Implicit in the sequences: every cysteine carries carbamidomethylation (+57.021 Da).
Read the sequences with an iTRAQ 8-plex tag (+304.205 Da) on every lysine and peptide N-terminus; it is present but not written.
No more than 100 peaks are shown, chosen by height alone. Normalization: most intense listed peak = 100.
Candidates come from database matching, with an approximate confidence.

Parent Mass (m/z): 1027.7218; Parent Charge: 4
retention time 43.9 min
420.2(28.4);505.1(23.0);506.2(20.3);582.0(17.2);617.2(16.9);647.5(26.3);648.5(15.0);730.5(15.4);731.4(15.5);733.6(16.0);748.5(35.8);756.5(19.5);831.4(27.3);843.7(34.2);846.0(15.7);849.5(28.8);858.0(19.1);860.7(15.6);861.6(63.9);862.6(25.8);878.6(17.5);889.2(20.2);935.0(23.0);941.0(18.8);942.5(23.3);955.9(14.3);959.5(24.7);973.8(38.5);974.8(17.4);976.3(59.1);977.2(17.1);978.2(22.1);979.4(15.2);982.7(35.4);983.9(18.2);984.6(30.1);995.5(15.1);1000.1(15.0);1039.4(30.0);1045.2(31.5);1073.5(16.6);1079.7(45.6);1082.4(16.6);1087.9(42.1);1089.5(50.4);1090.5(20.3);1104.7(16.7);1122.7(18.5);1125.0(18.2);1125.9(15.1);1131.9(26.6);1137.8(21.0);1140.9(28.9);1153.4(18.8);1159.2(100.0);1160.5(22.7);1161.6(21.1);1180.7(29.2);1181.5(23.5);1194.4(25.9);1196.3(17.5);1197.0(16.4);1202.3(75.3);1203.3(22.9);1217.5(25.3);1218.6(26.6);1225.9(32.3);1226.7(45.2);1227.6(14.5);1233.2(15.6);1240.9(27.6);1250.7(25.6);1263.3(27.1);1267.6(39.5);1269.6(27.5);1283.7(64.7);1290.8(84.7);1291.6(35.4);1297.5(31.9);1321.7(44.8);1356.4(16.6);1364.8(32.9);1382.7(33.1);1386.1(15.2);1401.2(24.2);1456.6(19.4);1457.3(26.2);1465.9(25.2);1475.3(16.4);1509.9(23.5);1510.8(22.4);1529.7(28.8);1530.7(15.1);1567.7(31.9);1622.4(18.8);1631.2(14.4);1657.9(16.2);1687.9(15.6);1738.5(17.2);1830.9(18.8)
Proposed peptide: DNLTLW[Dioxidation]TSDM[Oxidation]QGDGEEQNKEALQDVEDENQ (probable, 85%)
Modifications: dioxidation on W6 and oxidation on M10; Elemental formula: C154[13C]14H263N45[15N]2O70S; Matched intensity: 29%; Protein match: 14-3-3 protein epsilon (Ywhae, P62260); Protein positions: 226-255; Observed mass: 4106.858 Da; Residues the ladder does not order: N2-L3, G12-E16, Q17-A21, Q23-E26, D27-Q30
Fragment matches: 420.2 -> b1, 505.1 -> y4, 617.2 -> y5-NH3, 647.5 -> b3, 730.5 -> b4-H2O, 731.4 -> b4-NH3, 748.5 -> b4, 861.6 -> b5, 862.6 -> b5 isotope, 976.3 -> y8, 977.2 -> y8 isotope, 982.7 -> y14++, 1079.7 -> b6, 1089.5 -> y9, 1090.5 -> y9 isotope, 1180.7 -> b7, 1225.9 -> y19++, 1250.7 -> b8-NH3, 1267.6 -> b8, 1364.8 -> b9-H2O, 1382.7 -> b9, 1401.2 -> b19-H2O++, 1465.9 -> b20-H2O++, 1529.7 -> b10, 1530.7 -> b10 isotope, 1657.9 -> b11

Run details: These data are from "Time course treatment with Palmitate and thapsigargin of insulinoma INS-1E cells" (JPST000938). The sample was sourced from Rattus rattus. Sample conditions: material: INS-1E insulinoma cells; strain: INS-1E. Peptides were produced with trypsin as the protease. Data were collected with CID fragmentation on LTQ Orbitrap Velos. Expect fragment mass errors of up to 0.5 m/z.